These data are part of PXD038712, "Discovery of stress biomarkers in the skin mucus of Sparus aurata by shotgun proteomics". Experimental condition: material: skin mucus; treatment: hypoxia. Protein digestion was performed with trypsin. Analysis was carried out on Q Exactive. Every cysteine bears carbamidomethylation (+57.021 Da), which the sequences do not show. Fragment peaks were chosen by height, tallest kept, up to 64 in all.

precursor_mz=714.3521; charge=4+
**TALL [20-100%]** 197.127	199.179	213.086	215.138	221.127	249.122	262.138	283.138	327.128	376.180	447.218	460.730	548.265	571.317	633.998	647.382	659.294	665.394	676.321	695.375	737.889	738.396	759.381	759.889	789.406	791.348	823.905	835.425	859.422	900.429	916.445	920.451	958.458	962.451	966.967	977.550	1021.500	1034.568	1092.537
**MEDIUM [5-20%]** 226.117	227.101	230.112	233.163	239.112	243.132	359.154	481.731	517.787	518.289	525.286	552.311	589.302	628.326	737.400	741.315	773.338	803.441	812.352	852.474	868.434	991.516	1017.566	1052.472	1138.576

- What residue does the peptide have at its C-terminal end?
  K (lysine).

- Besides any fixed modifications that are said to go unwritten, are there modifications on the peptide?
  None.

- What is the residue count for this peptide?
  Residue count: 25.

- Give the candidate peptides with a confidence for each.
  {"TFTTQETITNAESARDWLLQTANDK": "high, 99%"}

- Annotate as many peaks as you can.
  262.138 [y2], 376.180 [y3], 447.218 [y4], 548.265 [y5], 676.321 [y6], 789.406 [y7], 759.381 [y13 2+], 823.905 [y14 2+], 859.422 [y15 2+], 916.445 [y16 2+], 966.967 [y17 2+], 249.122 [b2], 359.154 [y3-NH3], 659.294 [y6-NH3], 958.458 [y17-NH3 2+], 791.348 [b7-H2O], 221.127 [a2], 759.889 [y13 2+ isotope]